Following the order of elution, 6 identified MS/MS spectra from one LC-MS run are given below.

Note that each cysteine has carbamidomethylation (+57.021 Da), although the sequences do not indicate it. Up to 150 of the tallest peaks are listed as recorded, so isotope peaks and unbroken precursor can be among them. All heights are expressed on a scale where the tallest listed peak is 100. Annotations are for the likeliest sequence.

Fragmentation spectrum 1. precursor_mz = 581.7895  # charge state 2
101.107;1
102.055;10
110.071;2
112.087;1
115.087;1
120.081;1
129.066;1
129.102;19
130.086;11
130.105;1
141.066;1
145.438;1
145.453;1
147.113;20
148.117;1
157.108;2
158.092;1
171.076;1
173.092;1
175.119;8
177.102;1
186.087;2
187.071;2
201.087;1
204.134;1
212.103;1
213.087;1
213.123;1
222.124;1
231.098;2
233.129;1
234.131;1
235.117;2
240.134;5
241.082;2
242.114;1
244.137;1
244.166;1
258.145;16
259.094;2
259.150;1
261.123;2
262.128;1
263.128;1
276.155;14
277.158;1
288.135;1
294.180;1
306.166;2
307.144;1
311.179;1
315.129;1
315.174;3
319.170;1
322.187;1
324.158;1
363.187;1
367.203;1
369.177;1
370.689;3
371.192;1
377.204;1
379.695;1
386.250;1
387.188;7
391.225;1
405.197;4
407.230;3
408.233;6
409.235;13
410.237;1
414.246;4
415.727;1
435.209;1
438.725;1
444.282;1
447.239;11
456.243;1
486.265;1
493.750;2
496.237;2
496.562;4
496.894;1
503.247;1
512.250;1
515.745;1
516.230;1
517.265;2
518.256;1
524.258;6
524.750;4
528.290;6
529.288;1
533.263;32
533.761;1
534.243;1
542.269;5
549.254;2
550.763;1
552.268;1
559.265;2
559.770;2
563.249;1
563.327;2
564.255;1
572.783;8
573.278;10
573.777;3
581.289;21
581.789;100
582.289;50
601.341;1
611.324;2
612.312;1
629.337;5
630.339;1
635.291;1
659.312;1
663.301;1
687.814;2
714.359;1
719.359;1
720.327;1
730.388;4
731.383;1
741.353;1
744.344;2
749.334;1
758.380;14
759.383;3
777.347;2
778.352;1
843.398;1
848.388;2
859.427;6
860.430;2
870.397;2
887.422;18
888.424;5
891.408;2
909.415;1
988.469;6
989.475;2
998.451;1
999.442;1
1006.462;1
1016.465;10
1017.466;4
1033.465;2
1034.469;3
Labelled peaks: y1 = 147.11 | y2 = 276.16 | y3 = 405.20 | y4 = 534.24 | y5 = 635.29 | y6 = 749.33 | y9 = 1006.46 | b2 = 244.14 | b3 = 315.17 | b4 = 414.25 | b5 = 528.29 | b6 = 629.34 | b7 = 758.38 | b7++ = 379.70 | b8 = 887.42 | b9 = 1016.47 | y1-H2O = 129.10 | y1-NH3 = 130.09 | y2-H2O = 258.15 | y3-H2O = 387.19 | y4-H2O = 516.23 | y9-H2O = 988.47 | b6-H2O = 611.32 | b6-NH3 = 612.31 | b6-H2O++ = 306.17 | b7-NH3 = 741.35 | b7-H2O++ = 370.69 | b8-NH3 = 870.40 | b8-H2O++ = 435.21 | b9-H2O = 998.45 | b9-NH3 = 999.44 | a4 = 386.25 | a6 = 601.34 | a7 = 730.39 | a8 = 859.43 | parent-H2O++ = 572.78 | parent-NH3++ = 573.28 | parent++ = 581.79 | int(TE-H2O) = 213.09 | int(TE) = 231.10 | int(EE-H2O) = 241.08 | int(EE) = 259.09 | immonium K = 101.11 | immonium E = 102.06 | immonium R-NH3 = 112.09 | y1-H2O 13C = 130.11 | y1 13C = 148.12 | y2-H2O 13C = 259.15 | y2 13C = 277.16 | b7-H2O++ 13C = 371.19 | parent-NH3++ 13C = 573.78 | parent++ 13C = 582.29 | b6 13C = 630.34 | b7 13C = 759.38 | a8 13C = 860.43 | b8 13C = 888.42 | y9-H2O 13C = 989.48 | b9 13C = 1017.47
What it could be:
* RSAVNTEEEK (secure)
Modified residues: none; Share of listed intensity explained: 65%; Cleavages seen: 9 of 9; Taxon: Homo sapiens; Precursor neutral mass: 1161.564 Da; Residues whose order the peaks leave open: none

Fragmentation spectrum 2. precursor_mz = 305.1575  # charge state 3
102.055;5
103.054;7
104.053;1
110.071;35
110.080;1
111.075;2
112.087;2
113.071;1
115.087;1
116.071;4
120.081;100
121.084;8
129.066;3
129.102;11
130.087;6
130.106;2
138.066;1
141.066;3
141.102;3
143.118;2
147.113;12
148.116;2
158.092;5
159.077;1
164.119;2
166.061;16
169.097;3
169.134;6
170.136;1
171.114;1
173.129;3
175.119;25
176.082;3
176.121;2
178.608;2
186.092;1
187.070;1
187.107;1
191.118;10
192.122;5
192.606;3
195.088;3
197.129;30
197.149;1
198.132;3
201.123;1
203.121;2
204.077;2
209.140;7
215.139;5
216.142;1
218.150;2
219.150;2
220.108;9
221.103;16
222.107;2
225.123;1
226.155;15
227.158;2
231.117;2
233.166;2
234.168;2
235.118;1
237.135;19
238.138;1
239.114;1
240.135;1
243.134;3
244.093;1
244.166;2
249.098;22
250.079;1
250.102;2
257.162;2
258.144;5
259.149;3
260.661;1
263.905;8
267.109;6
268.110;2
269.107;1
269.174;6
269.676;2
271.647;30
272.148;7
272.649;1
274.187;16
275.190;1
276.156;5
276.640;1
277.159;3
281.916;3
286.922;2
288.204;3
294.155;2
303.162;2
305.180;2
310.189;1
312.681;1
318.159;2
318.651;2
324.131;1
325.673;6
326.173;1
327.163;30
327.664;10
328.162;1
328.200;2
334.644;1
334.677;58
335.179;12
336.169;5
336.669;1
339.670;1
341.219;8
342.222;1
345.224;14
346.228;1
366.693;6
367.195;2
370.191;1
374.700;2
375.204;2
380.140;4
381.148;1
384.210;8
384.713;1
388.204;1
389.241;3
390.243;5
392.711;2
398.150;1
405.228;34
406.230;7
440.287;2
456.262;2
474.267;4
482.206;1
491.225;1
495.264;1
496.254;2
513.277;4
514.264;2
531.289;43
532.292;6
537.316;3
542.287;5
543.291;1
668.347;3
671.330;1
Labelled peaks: y1 = 175.12 | y2 = 274.19 | y3 = 405.23 | y4 = 542.29 | y4++ = 271.65 | y5 = 671.33 | y5++ = 336.17 | y6++ = 392.71 | b2 = 243.13 | y1-NH3 = 158.09 | y2-NH3 = 257.16 | y3-NH3 = 388.20 | y5-H2O++ = 327.16 | b2-H2O = 225.12 | b4-H2O = 491.23 | a1 = 102.06 | a2 = 215.14 | int(EHM-H2O) = 380.14 | int(EHM) = 398.15 | immonium M = 104.05 | immonium H = 110.07 | immonium R-NH3 = 112.09 | immonium H 13C = 111.08 | y1 13C = 176.12 | a2 13C = 216.14 | y4++ 13C = 272.15 | y4++ 13C2 = 272.65 | y2 13C = 275.19 | y5-H2O++ 13C = 327.66 | y5++ 13C = 336.67 | y3 13C = 406.23 | y4 13C = 543.29
What it could be:
* ELEHMVR (secure)
Modified residues: none; Share of listed intensity explained: 28%; Cleavages seen: 6 of 6; Precursor neutral mass: 912.451 Da; Residues whose order the peaks leave open: none
Probable second peptide in the scan: FVHGEGLR, charge 3, m/z 305.50; its peaks: y2 = 288.20 | y3 = 345.22 | y4 = 474.27 | y5 = 531.29 | y6 = 668.35

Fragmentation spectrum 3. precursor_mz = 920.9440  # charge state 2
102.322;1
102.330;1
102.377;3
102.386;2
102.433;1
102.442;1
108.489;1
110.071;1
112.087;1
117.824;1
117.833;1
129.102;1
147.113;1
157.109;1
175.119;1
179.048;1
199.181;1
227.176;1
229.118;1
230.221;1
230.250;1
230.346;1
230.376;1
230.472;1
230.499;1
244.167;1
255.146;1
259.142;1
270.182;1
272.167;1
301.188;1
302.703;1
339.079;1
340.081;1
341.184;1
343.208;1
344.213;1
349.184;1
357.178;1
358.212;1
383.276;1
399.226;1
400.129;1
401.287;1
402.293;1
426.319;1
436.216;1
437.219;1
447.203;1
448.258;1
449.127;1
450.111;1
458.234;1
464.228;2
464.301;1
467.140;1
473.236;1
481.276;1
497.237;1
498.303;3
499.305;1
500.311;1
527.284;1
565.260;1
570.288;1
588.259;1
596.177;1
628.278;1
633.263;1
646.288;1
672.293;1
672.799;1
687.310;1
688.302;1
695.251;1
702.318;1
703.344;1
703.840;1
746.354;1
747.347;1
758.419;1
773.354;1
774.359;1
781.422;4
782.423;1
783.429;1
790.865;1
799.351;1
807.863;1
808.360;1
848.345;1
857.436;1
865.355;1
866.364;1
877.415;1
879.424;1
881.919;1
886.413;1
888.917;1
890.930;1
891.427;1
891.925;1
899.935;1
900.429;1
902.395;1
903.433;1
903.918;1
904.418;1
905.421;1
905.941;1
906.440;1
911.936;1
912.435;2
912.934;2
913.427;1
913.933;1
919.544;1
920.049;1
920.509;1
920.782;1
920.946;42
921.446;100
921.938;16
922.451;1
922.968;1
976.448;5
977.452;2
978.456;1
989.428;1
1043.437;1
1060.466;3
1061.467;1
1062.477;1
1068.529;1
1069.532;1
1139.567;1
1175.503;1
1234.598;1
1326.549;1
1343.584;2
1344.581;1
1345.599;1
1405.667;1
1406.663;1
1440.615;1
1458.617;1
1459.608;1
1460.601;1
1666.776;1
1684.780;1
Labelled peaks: y1 = 175.12 | y3 = 349.18 | y4 = 436.22 | y5 = 565.26 | y6 = 702.32 | y7 = 773.35 | y8 = 902.40 | y9 = 989.43 | y10 = 1060.47 | y11 = 1175.50 | y13 = 1343.58 | y13++ = 672.29 | y14 = 1458.62 | y15++ = 807.86 | b2 = 227.18 | b3 = 383.28 | b4 = 498.30 | b7 = 781.42 | b10 = 1068.53 | b11 = 1139.57 | b11++ = 570.29 | b13 = 1405.67 | b13++ = 703.34 | b16 = 1666.78 | y1-H2O = 157.11 | y10-NH3 = 1043.44 | y13-NH3 = 1326.55 | y15-NH3++ = 799.35 | b4-NH3 = 481.28 | a2 = 199.18 | parent-H2O++ = 911.94 | parent-NH3++ = 912.44 | parent++ = 920.95 | immonium H = 110.07 | immonium R-NH3 = 112.09 | y4 13C = 437.22 | b4 13C = 499.31 | b4 13C2 = 500.31 | y13++ 13C = 672.80 | b13++ 13C = 703.84 | y7 13C = 774.36 | b7 13C = 782.42 | b7 13C2 = 783.43 | y15++ 13C = 808.36 | parent-NH3++ 13C = 912.93 | parent-NH3++ 13C2 = 913.43 | parent-NH3++ 13C3 = 913.93 | y10 13C = 1061.47 | y10 13C2 = 1062.48 | b10 13C = 1069.53 | y13 13C = 1344.58 | b13 13C = 1406.66 | y14 13C = 1459.61 | y14 13C2 = 1460.60
What it could be:
* LLRDPADASEAHESSSR (secure)
Modified residues: none; Share of listed intensity explained: 33%; Cleavages seen: 13 of 16; Taxon: Homo sapiens; Precursor neutral mass: 1839.873 Da; Residues whose order the peaks leave open: P5-A6

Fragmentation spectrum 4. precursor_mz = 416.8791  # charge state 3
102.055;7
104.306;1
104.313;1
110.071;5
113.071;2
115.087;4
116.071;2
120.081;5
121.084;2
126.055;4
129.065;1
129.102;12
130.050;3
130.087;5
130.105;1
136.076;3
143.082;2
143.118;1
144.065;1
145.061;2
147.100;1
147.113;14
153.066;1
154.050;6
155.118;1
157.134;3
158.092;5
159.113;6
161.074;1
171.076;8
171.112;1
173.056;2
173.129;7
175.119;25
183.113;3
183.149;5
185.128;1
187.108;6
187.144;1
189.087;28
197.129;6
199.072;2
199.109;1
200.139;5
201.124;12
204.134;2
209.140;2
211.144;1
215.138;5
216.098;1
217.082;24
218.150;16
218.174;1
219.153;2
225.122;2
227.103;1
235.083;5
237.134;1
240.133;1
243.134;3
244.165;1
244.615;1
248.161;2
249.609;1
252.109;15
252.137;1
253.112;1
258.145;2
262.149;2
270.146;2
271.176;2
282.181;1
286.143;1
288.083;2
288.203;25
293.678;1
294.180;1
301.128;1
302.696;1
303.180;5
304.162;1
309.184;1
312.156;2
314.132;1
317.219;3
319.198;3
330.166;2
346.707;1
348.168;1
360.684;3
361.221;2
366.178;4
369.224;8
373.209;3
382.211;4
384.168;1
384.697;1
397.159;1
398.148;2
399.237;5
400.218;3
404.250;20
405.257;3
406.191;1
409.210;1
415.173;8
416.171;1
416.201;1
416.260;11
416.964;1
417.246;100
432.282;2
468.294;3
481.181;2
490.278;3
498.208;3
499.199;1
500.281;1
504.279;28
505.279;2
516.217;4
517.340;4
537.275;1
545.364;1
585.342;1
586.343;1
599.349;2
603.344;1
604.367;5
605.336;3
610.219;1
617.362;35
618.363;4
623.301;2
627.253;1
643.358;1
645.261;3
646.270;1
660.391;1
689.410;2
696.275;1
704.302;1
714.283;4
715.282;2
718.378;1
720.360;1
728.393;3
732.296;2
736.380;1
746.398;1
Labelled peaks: y1 = 147.11 | y2 = 218.15 | y3 = 317.22 | y3++ = 159.11 | y4 = 404.25 | y5 = 517.34 | y6 = 604.37 | b2 = 252.11 | b3 = 415.17 | b4 = 516.22 | b5 = 645.26 | b6 = 732.30 | y1-H2O = 129.10 | y1-NH3 = 130.09 | y2-H2O = 200.14 | y2-NH3 = 201.12 | y6-H2O++ = 293.68 | b2-NH3 = 235.08 | b3-H2O = 397.16 | b3-NH3 = 398.15 | b4-H2O = 498.21 | b4-NH3 = 499.20 | b4-H2O++ = 249.61 | b5-H2O = 627.25 | b5-H2O++ = 314.13 | b6-H2O = 714.28 | a6 = 704.30 | int(SVA-H2O) = 240.13 | int(SVA) = 258.15 | int(ESI-H2O) = 312.16 | int(ESI) = 330.17 | immonium E = 102.06 | immonium H = 110.07 | immonium Y = 136.08 | y1-H2O 13C = 130.11 | y2 13C = 219.15 | b2 13C = 253.11 | y4 13C = 405.26 | b5 13C = 646.27 | b6-H2O 13C = 715.28
What it could be:
* NHYTESISVAK (secure)
Modified residues: none; Share of listed intensity explained: 27%; Cleavages seen: 9 of 10; Taxon: Homo sapiens; Precursor neutral mass: 1247.615 Da; Residues whose order the peaks leave open: N1-H2
Probable second peptide in the scan: DGDLIATK, charge 2, m/z 416.72; its peaks: b2 = 173.06 | y2 = 248.16 | b3 = 288.08 | y3 = 319.20 | y4 = 432.28 | y5 = 545.36 | y6 = 660.39

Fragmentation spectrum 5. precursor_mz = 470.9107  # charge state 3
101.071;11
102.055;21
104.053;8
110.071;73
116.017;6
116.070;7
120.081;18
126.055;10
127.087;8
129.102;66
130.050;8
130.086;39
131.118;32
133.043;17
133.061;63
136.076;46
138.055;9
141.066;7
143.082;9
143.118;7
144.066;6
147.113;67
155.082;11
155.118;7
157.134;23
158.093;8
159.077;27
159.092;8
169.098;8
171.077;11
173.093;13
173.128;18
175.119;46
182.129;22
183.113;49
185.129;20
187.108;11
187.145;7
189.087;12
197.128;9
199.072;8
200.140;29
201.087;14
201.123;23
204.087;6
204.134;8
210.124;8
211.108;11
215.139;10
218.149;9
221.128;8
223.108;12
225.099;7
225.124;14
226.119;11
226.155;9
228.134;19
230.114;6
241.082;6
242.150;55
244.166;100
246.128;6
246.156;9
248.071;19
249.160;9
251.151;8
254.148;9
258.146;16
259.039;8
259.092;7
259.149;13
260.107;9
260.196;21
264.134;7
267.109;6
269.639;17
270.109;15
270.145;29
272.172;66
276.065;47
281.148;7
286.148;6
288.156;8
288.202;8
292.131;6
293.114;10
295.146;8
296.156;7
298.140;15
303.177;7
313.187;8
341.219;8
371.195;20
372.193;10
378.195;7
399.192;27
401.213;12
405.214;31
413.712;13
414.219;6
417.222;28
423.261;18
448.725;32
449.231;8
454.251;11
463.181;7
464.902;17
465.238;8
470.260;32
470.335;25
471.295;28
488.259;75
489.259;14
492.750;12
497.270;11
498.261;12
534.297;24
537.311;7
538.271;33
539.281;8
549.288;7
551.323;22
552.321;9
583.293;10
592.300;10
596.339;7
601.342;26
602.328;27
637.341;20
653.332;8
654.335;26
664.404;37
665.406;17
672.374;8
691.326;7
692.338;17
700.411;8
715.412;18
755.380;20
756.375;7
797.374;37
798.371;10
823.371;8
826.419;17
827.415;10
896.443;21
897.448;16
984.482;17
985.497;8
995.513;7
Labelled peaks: y1 = 175.12 | y2 = 272.17 | y3 = 401.21 | y4 = 538.27 | y4++ = 269.64 | y5 = 637.34 | y6 = 797.37 | y6++ = 399.19 | y7 = 896.44 | y7++ = 448.73 | y8 = 995.51 | y8++ = 498.26 | y10++ = 592.30 | b2 = 228.13 | y1-NH3 = 158.09 | y10-H2O++ = 583.29 | b2-H2O = 210.12 | b2-NH3 = 211.11 | b3-NH3 = 298.14 | b5-H2O = 497.27 | b6-H2O = 596.34 | a1 = 101.07 | a2 = 200.14 | parent-H2O+++ = 464.90 | int(VST-H2O) = 270.15 | int(VST) = 288.16 | immonium E = 102.06 | immonium H = 110.07 | immonium C(cam) = 133.04 | y7++ 13C = 449.23 | parent-H2O+++ 13C = 465.24 | y6 13C = 798.37 | y7 13C = 897.45
What it could be:
* QVSTVVCVHEPR (secure)
Modified residues: only the fixed ones; Share of listed intensity explained: 26%; Cleavages seen: 9 of 11; Precursor neutral mass: 1409.710 Da; Residues whose order the peaks leave open: Q1-V2, S3-T4
Probable second peptide in the scan: LQALSAATAEHAAR, charge 3, m/z 470.59; its peaks: b2 = 242.15 | y2 = 246.16 | b3 = 313.19 | y4 = 454.25 | y6 = 654.34 | y7 = 755.38 | y8 = 826.42 | y10 = 984.48

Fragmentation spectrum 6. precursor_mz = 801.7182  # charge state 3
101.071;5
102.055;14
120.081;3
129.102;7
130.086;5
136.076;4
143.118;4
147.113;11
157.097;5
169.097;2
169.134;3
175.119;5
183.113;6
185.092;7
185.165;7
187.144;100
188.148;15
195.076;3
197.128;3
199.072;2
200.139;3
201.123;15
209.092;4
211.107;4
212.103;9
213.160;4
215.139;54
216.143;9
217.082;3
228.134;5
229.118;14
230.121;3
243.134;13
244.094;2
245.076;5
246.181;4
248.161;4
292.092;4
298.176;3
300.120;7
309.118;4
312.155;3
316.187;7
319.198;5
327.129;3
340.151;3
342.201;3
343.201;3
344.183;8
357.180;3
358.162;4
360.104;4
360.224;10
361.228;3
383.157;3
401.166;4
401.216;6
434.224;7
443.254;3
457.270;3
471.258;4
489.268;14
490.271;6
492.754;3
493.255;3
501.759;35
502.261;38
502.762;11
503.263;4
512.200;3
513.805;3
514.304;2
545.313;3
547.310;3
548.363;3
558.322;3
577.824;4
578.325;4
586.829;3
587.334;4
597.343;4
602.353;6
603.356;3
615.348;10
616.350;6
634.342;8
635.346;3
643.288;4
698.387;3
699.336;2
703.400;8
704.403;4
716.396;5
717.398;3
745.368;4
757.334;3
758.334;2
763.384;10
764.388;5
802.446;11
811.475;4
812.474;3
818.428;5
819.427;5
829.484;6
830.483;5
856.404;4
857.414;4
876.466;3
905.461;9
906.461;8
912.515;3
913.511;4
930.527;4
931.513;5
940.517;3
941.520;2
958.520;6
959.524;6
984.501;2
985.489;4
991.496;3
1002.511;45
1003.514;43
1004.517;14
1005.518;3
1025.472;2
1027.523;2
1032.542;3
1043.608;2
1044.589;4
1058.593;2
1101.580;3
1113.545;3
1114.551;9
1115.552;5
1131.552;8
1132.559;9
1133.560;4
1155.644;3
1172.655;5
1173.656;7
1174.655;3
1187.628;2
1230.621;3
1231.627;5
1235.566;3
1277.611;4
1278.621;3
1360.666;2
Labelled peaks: y1 = 147.11 | y2 = 248.16 | y3 = 319.20 | y4 = 434.22 | y5 = 547.31 | y6 = 634.34 | y7 = 763.38 | y8 = 876.47 | y9 = 991.50 | y11 = 1235.57 | b2 = 213.16 | b6 = 699.34 | y1-H2O = 129.10 | y1-NH3 = 130.09 | y7-H2O = 745.37 | a2 = 185.17 | immonium Q = 101.07 | immonium E = 102.06 | y6 13C = 635.35 | y7 13C = 764.39
What it could be:
* LVDNEQLNLEDEDIESIDATK (probable)
Modified residues: none; Share of listed intensity explained: 11%; Cleavages seen: 12 of 20; Taxon: Homo sapiens; Precursor neutral mass: 2402.133 Da; Residues whose order the peaks leave open: L1-V2, D3-Q6, L7-E10, D11-E12

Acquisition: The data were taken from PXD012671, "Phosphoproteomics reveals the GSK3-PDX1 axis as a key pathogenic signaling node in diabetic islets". The study's record names Homo sapiens and Mus musculus. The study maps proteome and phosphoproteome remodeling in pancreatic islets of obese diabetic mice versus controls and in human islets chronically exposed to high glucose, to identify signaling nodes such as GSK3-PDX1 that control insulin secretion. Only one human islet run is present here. The sample: material: pancreatic islets. The digest was prepared with trypsin. The mass spectrometer used was Q Exactive, with HCD as the fragmentation method.